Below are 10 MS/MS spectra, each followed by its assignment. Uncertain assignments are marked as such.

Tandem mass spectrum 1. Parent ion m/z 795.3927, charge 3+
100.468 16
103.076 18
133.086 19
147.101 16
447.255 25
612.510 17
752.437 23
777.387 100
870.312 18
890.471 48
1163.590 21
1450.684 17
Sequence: SM(ox)SLRSVTQGNGPYLEC(cam)RLLS
Conf.: 60%
Not ruled out: none of these (confidence 40%)
Fragment assignments:
* 890.471 = y7
* 777.387 = b7

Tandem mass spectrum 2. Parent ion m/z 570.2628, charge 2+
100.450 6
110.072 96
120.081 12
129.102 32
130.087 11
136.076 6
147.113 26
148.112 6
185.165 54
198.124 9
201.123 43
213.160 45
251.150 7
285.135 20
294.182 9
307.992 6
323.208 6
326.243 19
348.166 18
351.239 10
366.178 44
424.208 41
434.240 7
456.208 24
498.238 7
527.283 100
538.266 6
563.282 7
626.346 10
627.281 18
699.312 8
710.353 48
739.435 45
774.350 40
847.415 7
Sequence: DLHFEGM(ox)FK
Conf.: 99%
Fragment assignments:
* 147.113 = y1
* 294.182 = y2
* 498.238 = y4
* 627.281 = y5
* 774.350 = y6
* 456.208 = y7++
* 366.178 = b3
* 699.312 = b6
* 129.102 = y1-H2O
* 130.087 = y1-NH3
* 434.240 = y4-CH4SO
* 563.282 = y5-CH4SO
* 710.353 = y6-CH4SO
* 847.415 = y7-CH4SO
* 424.208 = y7-CH4SO++
* 348.166 = b3-H2O
* 201.123 = a2
* 538.266 = prec-CH4SO++
* 251.150 = int LH
* 285.135 = int HF
* 110.072 = H immonium
* 120.081 = F immonium

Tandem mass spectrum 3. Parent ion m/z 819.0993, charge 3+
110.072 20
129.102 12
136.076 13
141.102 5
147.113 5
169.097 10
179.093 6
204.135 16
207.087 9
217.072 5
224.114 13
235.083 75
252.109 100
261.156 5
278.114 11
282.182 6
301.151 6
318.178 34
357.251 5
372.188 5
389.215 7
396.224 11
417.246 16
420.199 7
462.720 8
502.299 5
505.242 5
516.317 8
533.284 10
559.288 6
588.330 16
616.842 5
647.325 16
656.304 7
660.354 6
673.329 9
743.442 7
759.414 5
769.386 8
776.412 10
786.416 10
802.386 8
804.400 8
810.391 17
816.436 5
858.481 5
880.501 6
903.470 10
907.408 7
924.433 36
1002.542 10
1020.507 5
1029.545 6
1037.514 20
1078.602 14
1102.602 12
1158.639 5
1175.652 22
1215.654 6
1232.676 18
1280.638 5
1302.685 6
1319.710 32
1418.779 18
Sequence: NHPALNYNIVSGPPTHNIVVNGK
Conf.: 99%
Fragment assignments:
* 147.113 = y1
* 204.135 = y2
* 318.178 = y3
* 417.246 = y4
* 516.317 = y5
* 743.442 = y7
* 880.501 = y8
* 1078.602 = y10
* 1175.652 = y11
* 588.330 = y11++
* 1232.676 = y12
* 616.842 = y12++
* 1319.710 = y13
* 660.354 = y13++
* 1418.779 = y14
* 1102.602 = y21++
* 252.109 = b2
* 420.199 = b4
* 533.284 = b5
* 647.325 = b6
* 810.391 = b7
* 924.433 = b8
* 462.720 = b8++
* 1037.514 = b9
* 1280.638 = b12
* 129.102 = y1-H2O
* 301.151 = y3-NH3
* 1158.639 = y11-NH3
* 1215.654 = y12-NH3
* 1302.685 = y13-NH3
* 235.083 = b2-NH3
* 907.408 = b8-NH3
* 224.114 = a2
* 141.102 = int PA-CO
* 169.097 = int PA
* 278.114 = int NY
* 282.182 = int PAL
* 396.224 = int PALN
* 505.242 = int LNYN
* 559.288 = int PALNY
* 673.329 = int PALNYN
* 110.072 = H immonium
* 136.076 = Y immonium

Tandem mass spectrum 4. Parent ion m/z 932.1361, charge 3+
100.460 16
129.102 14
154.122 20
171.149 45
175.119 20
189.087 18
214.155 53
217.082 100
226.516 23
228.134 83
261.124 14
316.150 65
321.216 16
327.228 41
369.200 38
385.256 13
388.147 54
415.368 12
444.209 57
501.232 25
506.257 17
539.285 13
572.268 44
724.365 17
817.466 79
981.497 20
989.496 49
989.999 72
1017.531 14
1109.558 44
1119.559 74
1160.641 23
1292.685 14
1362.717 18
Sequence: SEVQIPYPLSETNQVQSGIAFHHGR
Conf.: 90%
Fragment assignments:
* 175.119 = y1
* 369.200 = y3
* 506.257 = y4
* 724.365 = y6
* 981.497 = y9
* 1109.558 = y10
* 989.496 = y18++
* 1119.559 = y20++
* 217.082 = b2
* 316.150 = b3
* 444.209 = b4
* 539.285 = b5-H2O
* 189.087 = a2
* 228.134 = int VQ
* 261.124 = int PY
* 989.999 = y18++ M+1

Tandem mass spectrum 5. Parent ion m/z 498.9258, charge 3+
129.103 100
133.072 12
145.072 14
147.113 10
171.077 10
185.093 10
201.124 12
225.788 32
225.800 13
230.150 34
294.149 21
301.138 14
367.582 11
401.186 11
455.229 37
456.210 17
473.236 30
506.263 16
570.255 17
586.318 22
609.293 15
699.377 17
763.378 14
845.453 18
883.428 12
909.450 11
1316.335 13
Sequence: KQTDIPNKFEM(ox)K
Conf.: 90%
Fragment assignments:
* 147.113 = y1
* 294.149 = y2
* 570.255 = y4
* 909.450 = y7
* 455.229 = y7++
* 473.236 = b4
* 586.318 = b5
* 129.103 = y1-H2O
* 230.150 = y2-CH4SO
* 506.263 = y4-CH4SO
* 845.453 = y7-CH4SO
* 456.210 = b4-NH3

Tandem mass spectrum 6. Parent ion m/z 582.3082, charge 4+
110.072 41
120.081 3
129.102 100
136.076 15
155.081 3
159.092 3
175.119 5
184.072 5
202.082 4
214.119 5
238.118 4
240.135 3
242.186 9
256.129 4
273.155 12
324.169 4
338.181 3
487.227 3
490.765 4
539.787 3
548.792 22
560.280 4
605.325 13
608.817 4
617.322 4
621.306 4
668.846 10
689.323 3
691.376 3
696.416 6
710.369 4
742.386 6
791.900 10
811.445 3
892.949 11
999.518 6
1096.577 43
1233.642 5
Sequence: LKGSGVTTYSVHPGTVHSELTR
Conf.: 90%
Fragment assignments:
* 175.119 = y1
* 605.325 = y5
* 742.386 = y6
* 999.518 = y9
* 1096.577 = y10
* 548.792 = y10++
* 1233.642 = y11
* 617.322 = y11++
* 710.369 = y13++
* 791.900 = y14++
* 892.949 = y16++
* 242.186 = b2
* 539.787 = y10-H2O++
* 155.081 = int PG
* 184.072 = int GSG-H2O
* 202.082 = int GSG
* 238.118 = int PGT-H2O
* 256.129 = int PGT
* 273.155 = int KGS
* 324.169 = int SVH
* 338.181 = int TVH
* 487.227 = int YSVH
* 110.072 = H immonium
* 136.076 = Y immonium

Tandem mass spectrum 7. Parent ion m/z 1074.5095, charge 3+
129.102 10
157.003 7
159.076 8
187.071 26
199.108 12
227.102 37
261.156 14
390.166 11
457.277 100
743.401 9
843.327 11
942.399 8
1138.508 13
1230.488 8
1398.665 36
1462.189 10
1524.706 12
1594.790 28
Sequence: DALPEYSTFDVNM(ox)KPVPQEAC(cam)QEVPVNK
Conf.: 60%
Not ruled out: none of these (confidence 40%)
Fragment assignments:
* 261.156 = y2
* 457.277 = y4
* 1398.665 = y12
* 1594.790 = y14
* 187.071 = b2
* 129.102 = y1-H2O
* 159.076 = a2
* 199.108 = int PE-CO
* 227.102 = int PE
* 390.166 = int PEY

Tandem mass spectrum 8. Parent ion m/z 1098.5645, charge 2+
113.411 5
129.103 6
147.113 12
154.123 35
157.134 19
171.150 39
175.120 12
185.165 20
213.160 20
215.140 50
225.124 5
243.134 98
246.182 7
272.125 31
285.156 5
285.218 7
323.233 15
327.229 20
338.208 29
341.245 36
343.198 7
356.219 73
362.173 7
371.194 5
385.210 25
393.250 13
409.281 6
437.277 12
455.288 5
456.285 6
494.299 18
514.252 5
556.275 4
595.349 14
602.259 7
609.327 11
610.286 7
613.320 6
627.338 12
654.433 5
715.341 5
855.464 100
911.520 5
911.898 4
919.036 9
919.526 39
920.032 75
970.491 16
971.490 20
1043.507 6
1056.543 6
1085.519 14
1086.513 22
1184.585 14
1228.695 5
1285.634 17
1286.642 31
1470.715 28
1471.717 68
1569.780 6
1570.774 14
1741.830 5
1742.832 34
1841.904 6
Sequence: EILVGDVGQTVDDPYTTFVK
Conf.: 90%
Fragment assignments:
* 147.113 = y1
* 246.182 = y2
* 393.250 = y3
* 494.299 = y4
* 595.349 = y5
* 855.464 = y7
* 970.491 = y8
* 1085.519 = y9
* 1184.585 = y10
* 1285.634 = y11
* 1470.715 = y13
* 1569.780 = y14
* 1741.830 = y16
* 243.134 = b2
* 356.219 = b3
* 455.288 = b4
* 627.338 = b6
* 129.103 = y1-H2O
* 225.124 = b2-H2O
* 338.208 = b3-H2O
* 437.277 = b4-H2O
* 609.327 = b6-H2O
* 215.140 = a2
* 185.165 = int LV-CO
* 213.160 = int LV
* 272.125 = int VGD
* 285.156 = int VGQ
* 362.173 = int PYT
* 371.194 = int VGDV
* 385.210 = int LVGD
* 610.286 = int PYTTF

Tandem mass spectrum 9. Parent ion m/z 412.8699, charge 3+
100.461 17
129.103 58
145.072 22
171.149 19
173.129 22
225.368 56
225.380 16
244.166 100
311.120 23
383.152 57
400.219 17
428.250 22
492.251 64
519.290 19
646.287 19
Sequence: VKGDMDVTM(ox)PK
Conf.: 90%
Fragment assignments:
* 244.166 = y2
* 492.251 = y4
* 400.219 = b4
* 646.287 = b6
* 129.103 = y1-H2O
* 428.250 = y4-CH4SO

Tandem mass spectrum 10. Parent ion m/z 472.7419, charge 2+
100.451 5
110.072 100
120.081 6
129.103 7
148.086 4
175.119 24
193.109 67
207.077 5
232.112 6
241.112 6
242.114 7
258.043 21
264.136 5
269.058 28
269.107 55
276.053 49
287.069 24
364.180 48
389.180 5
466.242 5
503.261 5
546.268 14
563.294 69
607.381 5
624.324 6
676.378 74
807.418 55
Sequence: HMLPSGFR
Conf.: 99%
Fragment assignments:
* 175.119 = y1
* 466.242 = y4
* 563.294 = y5
* 676.378 = y6
* 807.418 = y7
* 269.107 = b2
* 546.268 = y5-NH3
* 364.180 = b3-H2O
* 241.112 = a2
* 242.114 = int PSG
* 389.180 = int PSGF
* 110.072 = H immonium
* 120.081 = F immonium

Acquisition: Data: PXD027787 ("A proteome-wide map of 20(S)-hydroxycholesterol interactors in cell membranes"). The sample was taken from Mus musculus. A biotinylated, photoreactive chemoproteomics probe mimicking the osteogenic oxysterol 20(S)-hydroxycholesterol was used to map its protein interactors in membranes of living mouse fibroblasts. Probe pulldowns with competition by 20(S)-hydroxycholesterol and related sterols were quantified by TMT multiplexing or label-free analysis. The sample: strain: NIH3T3; material: cell lysate; extract: biotinylated 20(S)-hydroxycholesterol probe pulldown. Enzyme: trypsin. Fragmentation method: HCD.